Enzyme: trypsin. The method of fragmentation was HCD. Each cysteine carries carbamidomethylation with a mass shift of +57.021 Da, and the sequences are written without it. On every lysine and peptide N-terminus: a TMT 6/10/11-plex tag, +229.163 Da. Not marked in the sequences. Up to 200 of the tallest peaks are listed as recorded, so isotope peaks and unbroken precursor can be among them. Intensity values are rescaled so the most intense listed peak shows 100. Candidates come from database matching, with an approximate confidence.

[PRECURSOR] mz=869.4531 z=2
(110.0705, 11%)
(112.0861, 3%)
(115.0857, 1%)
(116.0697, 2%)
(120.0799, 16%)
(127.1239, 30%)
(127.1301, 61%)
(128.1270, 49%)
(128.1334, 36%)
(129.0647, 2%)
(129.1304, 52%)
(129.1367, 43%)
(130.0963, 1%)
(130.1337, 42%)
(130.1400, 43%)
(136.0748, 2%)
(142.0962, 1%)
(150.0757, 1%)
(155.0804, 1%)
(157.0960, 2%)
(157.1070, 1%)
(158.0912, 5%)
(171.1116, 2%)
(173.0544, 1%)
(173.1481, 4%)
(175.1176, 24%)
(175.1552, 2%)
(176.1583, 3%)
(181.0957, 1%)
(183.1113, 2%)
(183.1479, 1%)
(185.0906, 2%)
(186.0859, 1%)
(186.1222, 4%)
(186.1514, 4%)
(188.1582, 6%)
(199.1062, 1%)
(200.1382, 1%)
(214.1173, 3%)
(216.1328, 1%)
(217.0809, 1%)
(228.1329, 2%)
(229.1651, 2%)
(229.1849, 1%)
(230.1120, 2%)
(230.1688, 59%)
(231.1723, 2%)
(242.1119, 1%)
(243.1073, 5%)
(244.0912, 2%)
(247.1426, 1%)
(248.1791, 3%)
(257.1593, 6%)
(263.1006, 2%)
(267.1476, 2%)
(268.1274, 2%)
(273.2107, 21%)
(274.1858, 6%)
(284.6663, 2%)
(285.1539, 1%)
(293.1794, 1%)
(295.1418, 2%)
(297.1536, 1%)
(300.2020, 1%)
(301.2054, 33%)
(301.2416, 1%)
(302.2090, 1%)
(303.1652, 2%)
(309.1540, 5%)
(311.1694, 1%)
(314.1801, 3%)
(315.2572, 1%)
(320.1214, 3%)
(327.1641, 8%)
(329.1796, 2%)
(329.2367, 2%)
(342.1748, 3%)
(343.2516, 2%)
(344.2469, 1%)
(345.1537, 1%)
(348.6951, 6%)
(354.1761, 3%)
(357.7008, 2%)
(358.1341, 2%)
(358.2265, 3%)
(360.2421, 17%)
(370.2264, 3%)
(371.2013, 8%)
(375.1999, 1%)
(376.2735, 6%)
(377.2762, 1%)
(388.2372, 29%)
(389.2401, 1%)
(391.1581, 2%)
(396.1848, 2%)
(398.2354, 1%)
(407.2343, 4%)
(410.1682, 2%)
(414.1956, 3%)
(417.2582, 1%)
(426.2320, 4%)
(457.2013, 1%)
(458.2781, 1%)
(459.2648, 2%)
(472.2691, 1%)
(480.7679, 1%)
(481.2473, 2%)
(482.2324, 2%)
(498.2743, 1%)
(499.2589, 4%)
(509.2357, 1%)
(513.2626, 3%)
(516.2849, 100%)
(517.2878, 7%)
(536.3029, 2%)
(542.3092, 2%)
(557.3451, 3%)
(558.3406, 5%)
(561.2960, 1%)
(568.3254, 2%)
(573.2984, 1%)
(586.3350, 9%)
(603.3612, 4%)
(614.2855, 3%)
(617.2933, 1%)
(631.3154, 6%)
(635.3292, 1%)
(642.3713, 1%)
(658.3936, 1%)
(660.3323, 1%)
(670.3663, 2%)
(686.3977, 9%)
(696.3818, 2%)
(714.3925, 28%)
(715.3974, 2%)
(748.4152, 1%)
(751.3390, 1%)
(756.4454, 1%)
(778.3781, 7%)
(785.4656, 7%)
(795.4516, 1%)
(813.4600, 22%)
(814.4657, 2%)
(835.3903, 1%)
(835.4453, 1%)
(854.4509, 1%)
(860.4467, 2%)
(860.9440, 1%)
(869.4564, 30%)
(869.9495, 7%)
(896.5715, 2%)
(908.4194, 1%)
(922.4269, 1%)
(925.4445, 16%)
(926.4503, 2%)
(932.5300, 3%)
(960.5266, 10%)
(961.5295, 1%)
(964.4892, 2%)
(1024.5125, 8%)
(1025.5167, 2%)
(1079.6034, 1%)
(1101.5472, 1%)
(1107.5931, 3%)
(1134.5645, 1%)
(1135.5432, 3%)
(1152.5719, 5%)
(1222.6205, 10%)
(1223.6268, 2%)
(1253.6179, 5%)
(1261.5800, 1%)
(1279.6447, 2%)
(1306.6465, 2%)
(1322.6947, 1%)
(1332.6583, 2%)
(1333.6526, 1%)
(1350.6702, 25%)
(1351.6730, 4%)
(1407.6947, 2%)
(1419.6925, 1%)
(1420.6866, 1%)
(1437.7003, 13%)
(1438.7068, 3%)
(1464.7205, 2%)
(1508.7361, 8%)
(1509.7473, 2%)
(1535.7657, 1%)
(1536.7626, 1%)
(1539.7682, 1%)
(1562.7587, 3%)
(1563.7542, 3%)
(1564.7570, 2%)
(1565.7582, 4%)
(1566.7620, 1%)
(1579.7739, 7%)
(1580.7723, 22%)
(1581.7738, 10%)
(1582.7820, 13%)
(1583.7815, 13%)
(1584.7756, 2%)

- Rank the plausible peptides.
  * ASPTQVFFDGANVR 99%

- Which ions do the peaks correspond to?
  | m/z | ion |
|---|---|
| 112.0861 | imm(R-NH3) |
| 120.0799 | imm(F) |
| 127.1239 | reporter |
| 127.1301 | reporter |
| 128.1270 | reporter |
| 128.1334 | reporter |
| 129.0647 | internal-GA |
| 129.1304 | reporter |
| 129.1367 | reporter |
| 130.1337 | reporter |
| 130.1400 | reporter |
| 157.0960 | internal-SP-CO |
| 157.1070 | y1-H2O |
| 158.0912 | y1-NH3 |
| 171.1116 | internal-PT-CO |
| 173.0544 | internal-DG |
| 175.1176 | y1 |
| 181.0957 | internal-PT-H2O |
| 185.0906 | internal-SP |
| 186.0859 | internal-AN |
| 186.1222 | internal-NV-CO |
| 199.1062 | internal-PT |
| 200.1382 | internal-QV-CO |
| 214.1173 | internal-NV |
| 228.1329 | internal-QV |
| 230.1120 | internal-TQ |
| 230.1688 | cleaved tag |
| 231.1723 | cleaved tag 13C |
| 243.1073 | internal-GAN |
| 244.0912 | internal-DGA |
| 247.1426 | internal-VF |
| 257.1593 | y2-NH3 |
| 263.1006 | internal-FD |
| 267.1476 | internal-FF-CO |
| 273.2107 | a1 |
| 274.1858 | y2 |
| 285.1539 | internal-ANV |
| 295.1418 | internal-FF |
| 301.2054 | b1 |
| 302.2090 | b1 13C |
| 309.1540 | internal-PTQ-H2O |
| 311.1694 | internal-TQV-H2O |
| 320.1214 | internal-FDG |
| 327.1641 | internal-PTQ |
| 329.1796 | internal-TQV |
| 342.1748 | internal-GANV |
| 358.1341 | internal-DGAN |
| 360.2421 | a2 |
| 370.2264 | b2-H2O |
| 371.2013 | y3-NH3 |
| 375.1999 | internal-QVF |
| 388.2372 | b2 |
| 389.2401 | b2 13C |
| 391.1581 | internal-FDGA |
| 410.1682 | internal-FFD |
| 414.1956 | internal-SPTQ |
| 426.2320 | internal-PTQV |
| 459.2648 | y4 |
| 499.2589 | y5-NH3 |
| 509.2357 | internal-VFFD |
| 516.2849 | y5 |
| 517.2878 | y5 13C |
| 558.3406 | a4 |
| 568.3254 | b4-H2O |
| 573.2984 | internal-PTQVF |
| 586.3350 | b4 |
| 614.2855 | y6-NH3 |
| 631.3154 | y6 |
| 686.3977 | a5 |
| 696.3818 | b5-H2O |
| 714.3925 | b5 |
| 715.3974 | b5 13C |
| 778.3781 | y7 |
| 785.4656 | a6 |
| 795.4516 | b6-H2O |
| 813.4600 | b6 |
| 814.4657 | b6 13C |
| 860.4467 | precursor-H2O 2+ |
| 860.9440 | precursor-H2O 2+ 13C |
| 869.4564 | precursor 2+ |
| 908.4194 | y8-NH3 |
| 925.4445 | y8 |
| 926.4503 | y8 13C |
| 932.5300 | a7 |
| 960.5266 | b7 |
| 961.5295 | b7 13C |
| 1024.5125 | y9 |
| 1025.5167 | y9 13C |
| 1079.6034 | a8 |
| 1107.5931 | b8 |
| 1134.5645 | y10-H2O |
| 1135.5432 | y10-NH3 |
| 1152.5719 | y10 |
| 1222.6205 | b9 |
| 1223.6268 | b9 13C |
| 1253.6179 | y11 |
| 1279.6447 | b10 |
| 1332.6583 | b11-H2O |
| 1333.6526 | b11-H2O 13C |
| 1350.6702 | b11 |
| 1351.6730 | b11 13C |
| 1419.6925 | y13-H2O |
| 1420.6866 | y13-H2O 13C |
| 1437.7003 | y13 |
| 1438.7068 | y13 13C |
| 1464.7205 | b12 |

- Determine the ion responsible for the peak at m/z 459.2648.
  The peak at m/z 459.2648 is y4: the last 4 residues (ANVR), charge 1+.